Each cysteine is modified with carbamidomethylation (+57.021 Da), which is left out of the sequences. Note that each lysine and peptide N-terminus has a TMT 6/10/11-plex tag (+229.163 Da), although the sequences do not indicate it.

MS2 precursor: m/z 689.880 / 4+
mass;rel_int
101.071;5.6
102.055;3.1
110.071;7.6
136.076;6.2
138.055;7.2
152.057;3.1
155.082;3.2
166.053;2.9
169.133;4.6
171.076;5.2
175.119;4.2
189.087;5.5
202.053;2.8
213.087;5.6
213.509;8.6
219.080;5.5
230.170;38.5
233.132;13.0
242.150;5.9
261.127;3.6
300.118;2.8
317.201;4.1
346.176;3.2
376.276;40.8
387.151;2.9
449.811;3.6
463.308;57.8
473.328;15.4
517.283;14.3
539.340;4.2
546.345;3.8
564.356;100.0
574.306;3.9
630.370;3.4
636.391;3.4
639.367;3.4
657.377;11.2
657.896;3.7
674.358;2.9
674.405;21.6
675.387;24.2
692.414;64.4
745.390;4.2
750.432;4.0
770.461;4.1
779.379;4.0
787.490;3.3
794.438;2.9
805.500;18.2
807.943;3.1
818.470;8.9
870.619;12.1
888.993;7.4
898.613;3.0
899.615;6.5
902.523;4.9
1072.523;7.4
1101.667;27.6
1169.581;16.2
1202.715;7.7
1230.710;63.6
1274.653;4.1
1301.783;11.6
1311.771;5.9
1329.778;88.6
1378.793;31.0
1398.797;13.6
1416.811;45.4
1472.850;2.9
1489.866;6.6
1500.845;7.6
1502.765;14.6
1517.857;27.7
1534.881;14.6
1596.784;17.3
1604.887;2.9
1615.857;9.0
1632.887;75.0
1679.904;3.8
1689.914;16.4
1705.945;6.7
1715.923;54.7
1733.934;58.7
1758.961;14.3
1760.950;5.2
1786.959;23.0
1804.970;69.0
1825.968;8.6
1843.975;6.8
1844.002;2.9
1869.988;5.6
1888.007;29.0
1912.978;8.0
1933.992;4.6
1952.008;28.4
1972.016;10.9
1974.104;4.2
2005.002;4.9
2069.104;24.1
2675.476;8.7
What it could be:
#1 SAELNKEVSTN[Deamidated]TAM[Oxidation]IQTSK - 98%
PTMs: deamidation on N11 and oxidation on M14
Chemical formula: C108[13C]12H205N26[15N]3O41S
Theoretical neutral mass: 2755.4882 Da
Matched intensity: 73%
Bonds covered: 16 of 18
Protein match: Keratin, type I cytoskeletal 13 (KRT13, P13646)
Location: 300-318
Neutral mass: 2755.491 Da
Fragment matches: 564.36 y3, 1329.78 b8, 1632.89 b11, 1804.97 b13, 692.41 y4, 1230.71 b7, 1733.93 b12, 463.31 y2, 1715.92 b12-18, 1416.81 b9, 376.28 y1, 230.17 intact tag, 1888.01 b14-64, 1952.01 b14, 1517.86 b10, 1101.67 b6, 675.39 y4-17, 1786.96 b13-18, 674.41 y4-18, 805.50 y5, 517.28 b3, 1398.80 b9-18, 233.13 int M[Oxidation]I-28, 1301.78 a8, 1615.86 b11-17, 1202.72 a7, 1500.85 b10-17, 1705.95 a12, 1489.87 a10, 242.15 int IQ, 1311.77 b8-18, 101.07 imm. Q, 189.09 int ST, 219.08 int AM[Oxidation], 171.08 int ST-18, 1933.99 b14-18, 317.20 b1, 750.43 b10-18^2, 546.35 y3-18, 261.13 int M[Oxidation]I, 630.37 b4, 787.49 y5-18, 807.94 b11-18^2, 102.06 imm. E, 1604.89 a11

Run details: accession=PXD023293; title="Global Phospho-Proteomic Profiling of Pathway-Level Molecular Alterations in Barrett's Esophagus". The sample derives from Homo sapiens. Pilot study mapping proteome and phosphoproteome changes in Barrett's esophagus lesions versus paired adjacent normal squamous tissue and biopsies from non-Barrett's patients. Two cohorts of ten biopsies each (discovery, deeply fractionated; validation, shallow) were TMT-multiplexed, with phosphopeptide enrichment. Sample conditions: material: esophageal biopsy; multiplexed: Barrett's esophagus, paired adjacent normal and non-Barrett's control biopsies. The protein sample was treated with trypsin for digestion. Acquisition instrument: Q Exactive HF-X. Where isotope peaks gave a fragment's charge, it was converted to its singly charged m/z.